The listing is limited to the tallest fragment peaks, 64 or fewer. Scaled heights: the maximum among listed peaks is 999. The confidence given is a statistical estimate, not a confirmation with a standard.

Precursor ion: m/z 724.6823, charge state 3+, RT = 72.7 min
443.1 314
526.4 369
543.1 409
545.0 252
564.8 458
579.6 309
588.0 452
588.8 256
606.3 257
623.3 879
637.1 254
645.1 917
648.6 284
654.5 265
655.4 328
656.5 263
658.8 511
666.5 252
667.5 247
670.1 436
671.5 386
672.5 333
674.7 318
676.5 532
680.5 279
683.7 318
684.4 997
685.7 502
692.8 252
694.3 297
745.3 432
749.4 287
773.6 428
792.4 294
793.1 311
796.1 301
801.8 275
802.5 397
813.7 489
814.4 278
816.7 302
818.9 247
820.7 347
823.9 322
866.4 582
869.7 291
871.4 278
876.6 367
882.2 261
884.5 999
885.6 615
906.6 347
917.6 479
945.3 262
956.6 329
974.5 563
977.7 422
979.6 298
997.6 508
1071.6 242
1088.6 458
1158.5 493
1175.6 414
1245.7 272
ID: VTEQLIEAISNGDFES[Formyl]YTK (prob. 55%); or VTEQLIEAISNGDFESYT[Formyl]K (prob. 35%)
Localization is not certain.
Observed mass: 2171.025 Da
Assigned peaks (best match):
526.4  y4
655.4  y5 +E
802.5  y6 +F
917.6  y7 +D
974.5  y8 +G
1088.6  y9 +N
545.0  y9²⁺
1175.6  y10 +S
645.1  y11²⁺ +I
680.5  y12²⁺ +A
745.3  y13²⁺ +E
801.8  y14²⁺ +I
684.4  b6
813.7  b7 +E
884.5  b8 +A
997.6  b9 +I
543.1  b10²⁺ +S
823.9  b15²⁺
1071.6  y9-NH3
666.5  b6-H2O
979.6  b9-H2O
885.6  b8 iso1

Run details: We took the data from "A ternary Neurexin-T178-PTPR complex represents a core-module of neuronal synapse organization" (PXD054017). Species listed for the study: Mus musculus and Rattus norvegicus. Sample details: material: brain membrane fraction; treatment: affinity purification with anti-GBRA1; method: Orbitrap Elite, CID top10. The peptides result from digestion with trypsin. Low-resolution MS/MS; allow 0.5 m/z on fragment masses.